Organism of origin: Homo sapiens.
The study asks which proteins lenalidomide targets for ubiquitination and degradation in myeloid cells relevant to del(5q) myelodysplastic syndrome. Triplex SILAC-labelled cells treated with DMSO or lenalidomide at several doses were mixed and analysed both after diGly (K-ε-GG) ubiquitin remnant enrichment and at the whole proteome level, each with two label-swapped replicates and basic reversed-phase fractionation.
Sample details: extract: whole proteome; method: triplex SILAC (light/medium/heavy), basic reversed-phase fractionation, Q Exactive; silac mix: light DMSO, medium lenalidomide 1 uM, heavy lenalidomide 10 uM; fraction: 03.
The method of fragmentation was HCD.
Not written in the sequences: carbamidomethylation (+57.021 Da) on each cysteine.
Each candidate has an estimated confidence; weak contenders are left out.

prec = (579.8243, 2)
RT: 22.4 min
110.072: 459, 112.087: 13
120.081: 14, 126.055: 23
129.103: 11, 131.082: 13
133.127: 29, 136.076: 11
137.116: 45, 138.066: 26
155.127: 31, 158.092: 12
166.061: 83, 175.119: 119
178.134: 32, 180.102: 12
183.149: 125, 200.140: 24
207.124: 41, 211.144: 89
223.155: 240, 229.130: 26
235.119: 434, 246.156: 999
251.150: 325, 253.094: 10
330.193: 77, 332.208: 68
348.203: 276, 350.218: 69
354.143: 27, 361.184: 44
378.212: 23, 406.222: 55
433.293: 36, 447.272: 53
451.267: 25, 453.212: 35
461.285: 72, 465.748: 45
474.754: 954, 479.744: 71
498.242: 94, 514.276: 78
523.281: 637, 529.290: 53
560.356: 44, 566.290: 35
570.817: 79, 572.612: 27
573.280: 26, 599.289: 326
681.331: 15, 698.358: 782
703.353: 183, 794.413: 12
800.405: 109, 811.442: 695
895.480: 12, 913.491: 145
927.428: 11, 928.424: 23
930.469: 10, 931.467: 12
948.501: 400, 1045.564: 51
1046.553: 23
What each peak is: 175.119: y1, 246.156: y2, 361.184: y3, 498.242: y4, 599.289: y5, 698.358: y6, 811.442: y7, 406.222: y7^2, 948.501: y8, 474.754: y8^2, 523.281: y9^2, 211.144: b2, 348.203: b3, 461.285: b4, 560.356: b5, 913.491: b8, 158.092: y1-NH3, 229.130: y2-NH3, 681.331: y6-NH3, 794.413: y7-NH3, 931.467: y8-NH3, 465.748: y8-H2O^2, 514.276: y9-H2O^2, 330.193: b3-H2O, 895.480: b8-H2O, 183.149: a2, 433.293: a4, 570.817: precursor-H2O^2, 207.124: internal PH-CO, 223.155: internal HL-CO, 235.119: internal PH, 251.150: internal HL, 253.094: internal HD, 350.218: internal HLV, 354.143: internal THD, 447.272: internal PHLV, 451.267: internal HLVT, 453.212: internal VTHD, 110.072: imm(H), 112.087: imm(R-NH3)
Match: IPHLVTHDAR, probability 0.99
Molecular formula: C51H83N17O14 | Calculated monoisotopic mass: 1157.6305 Da | Share of listed intensity explained: 88% | Backbone bonds with an ion: 9 of 9 | Measured neutral mass: 1157.634 Da